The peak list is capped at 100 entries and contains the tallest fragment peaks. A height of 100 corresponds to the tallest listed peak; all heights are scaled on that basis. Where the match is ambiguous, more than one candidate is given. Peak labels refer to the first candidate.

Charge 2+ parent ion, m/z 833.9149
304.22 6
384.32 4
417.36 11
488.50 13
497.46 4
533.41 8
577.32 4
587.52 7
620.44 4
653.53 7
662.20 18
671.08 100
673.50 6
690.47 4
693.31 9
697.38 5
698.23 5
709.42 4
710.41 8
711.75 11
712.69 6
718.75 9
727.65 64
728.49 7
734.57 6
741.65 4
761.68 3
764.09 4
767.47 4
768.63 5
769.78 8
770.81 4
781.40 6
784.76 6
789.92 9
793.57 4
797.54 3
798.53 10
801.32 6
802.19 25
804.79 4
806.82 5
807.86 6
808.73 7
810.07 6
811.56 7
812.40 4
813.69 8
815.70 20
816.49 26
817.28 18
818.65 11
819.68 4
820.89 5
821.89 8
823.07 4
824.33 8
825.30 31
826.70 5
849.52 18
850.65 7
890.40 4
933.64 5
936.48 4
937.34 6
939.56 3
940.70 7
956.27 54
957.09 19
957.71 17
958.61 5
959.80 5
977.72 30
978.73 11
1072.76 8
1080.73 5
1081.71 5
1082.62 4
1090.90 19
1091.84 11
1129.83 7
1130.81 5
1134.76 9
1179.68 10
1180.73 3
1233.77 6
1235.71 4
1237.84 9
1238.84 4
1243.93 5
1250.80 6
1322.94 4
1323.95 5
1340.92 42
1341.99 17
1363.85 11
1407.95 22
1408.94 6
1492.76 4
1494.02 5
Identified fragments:
533.41,y5
653.53,y6-NH3
662.20,y13-H2O²⁺
671.08,y13²⁺
718.75,y14-H2O²⁺
727.65,y7
728.49,y7 M+1
808.73,y8-H2O
813.69,a8
825.30,precursor-H2O²⁺
826.70,y8
957.71,y9
958.61,y9 M+1
1072.76,y10
1129.83,y11
1130.81,y11 M+1
1134.76,b11
1235.71,b12
1243.93,y12
1322.94,y13-H2O
1340.92,y13
1341.99,y13 M+1
1407.95,b14
1408.94,b14 M+1
Interpretation: VNLPNGDMVGHTGDLK (high, 99%)
Modified residues: none; Molecular formula: C70H115N21O24S; Precursor error: +0.5 ppm; Matched intensity: 40%; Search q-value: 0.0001; Neutral mass: 1665.815 Da; Residues the ladder does not order: V1-L3, G10-H11, G13-D14, L15-K16

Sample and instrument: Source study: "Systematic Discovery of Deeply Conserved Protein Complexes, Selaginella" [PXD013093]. The sample was sourced from Selaginella moellendorffii. Digestion enzyme: trypsin. The instrument used was Orbitrap Fusion Lumos. MS2 resolution: low (0.5 m/z tolerance).